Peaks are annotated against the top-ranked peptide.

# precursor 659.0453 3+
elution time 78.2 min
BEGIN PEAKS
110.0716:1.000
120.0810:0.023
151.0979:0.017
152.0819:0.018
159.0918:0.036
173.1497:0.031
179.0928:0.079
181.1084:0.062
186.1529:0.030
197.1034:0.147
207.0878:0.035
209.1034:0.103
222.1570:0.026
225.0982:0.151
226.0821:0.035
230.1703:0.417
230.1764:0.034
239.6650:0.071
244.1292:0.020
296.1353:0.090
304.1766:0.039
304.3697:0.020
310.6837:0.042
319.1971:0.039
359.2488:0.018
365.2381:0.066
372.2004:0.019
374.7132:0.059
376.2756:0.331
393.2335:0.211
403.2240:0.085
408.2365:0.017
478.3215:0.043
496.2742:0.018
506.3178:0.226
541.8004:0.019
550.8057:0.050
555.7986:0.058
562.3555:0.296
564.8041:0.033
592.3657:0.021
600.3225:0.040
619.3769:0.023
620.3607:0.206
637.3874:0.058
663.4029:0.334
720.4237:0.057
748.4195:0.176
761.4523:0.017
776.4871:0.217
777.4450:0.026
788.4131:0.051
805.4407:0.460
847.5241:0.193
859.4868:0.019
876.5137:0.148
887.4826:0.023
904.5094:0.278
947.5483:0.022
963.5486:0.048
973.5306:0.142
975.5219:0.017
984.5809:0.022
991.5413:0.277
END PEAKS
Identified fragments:
| m/z | ion |
|---|---|
| 376.2756 | y1 +K(tmt) |
| 562.3555 | y2 +W |
| 663.4029 | y3 +T |
| 776.4871 | y4 +L |
| 847.5241 | y5 +A |
| 984.5809 | y6 +H |
| 393.2335 | b1 +(tmt)-Y |
| 506.3178 | b2 +I |
| 620.3607 | b3 +N |
| 748.4195 | b4 +Q |
| 805.4407 | b5 +G |
| 904.5094 | b6 +V |
| 991.5413 | b7 +S |
| 564.8041 | b8²⁺ +H |
| 600.3225 | b9²⁺ +A |
| 359.2488 | y1-NH3 |
| 788.4131 | b5-NH3 |
| 887.4826 | b6-NH3 |
| 973.5306 | b7-H2O |
| 555.7986 | b8-H2O²⁺ |
| 365.2381 | a1 |
| 478.3215 | a2 |
| 592.3657 | a3 |
| 720.4237 | a4 |
| 777.4450 | a5 |
| 876.5137 | a6 |
| 963.5486 | a7 |
| 181.1084 | internal-HA-CO |
| 197.1034 | internal-SH-CO |
| 207.0878 | internal-SH-H2O |
| 209.1034 | internal-HA |
| 225.0982 | internal-SH |
| 244.1292 | internal-GVS |
| 296.1353 | internal-SHA |
| 110.0716 | immonium H |
| 159.0918 | immonium W |
| 230.1703 | cleaved tag |
Ranked matches: {"(tmt)-YINQGVSHALTWK(tmt)": "confident"}
Modifications: a TMT 6/10/11-plex tag on the N-terminus and a TMT 6/10/11-plex tag on K13
Molecular formula: C86[13C]8H145N21[15N]2O23
Calculated mass: 1974.1093 Da
Bond coverage: 12 of 12
Source protein: Importin-7 (IPO7, O95373)
Taxon: Homo sapiens
Order not shown by the fragments: none

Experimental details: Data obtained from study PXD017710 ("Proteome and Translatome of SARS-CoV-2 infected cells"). Source species: Homo sapiens. Conditions of this sample: run type: fraction series; material: cells; fraction: 7. Protease used: trypsin. The peptide ions were fragmented by HCD; the mass spectrometer was Q Exactive HF.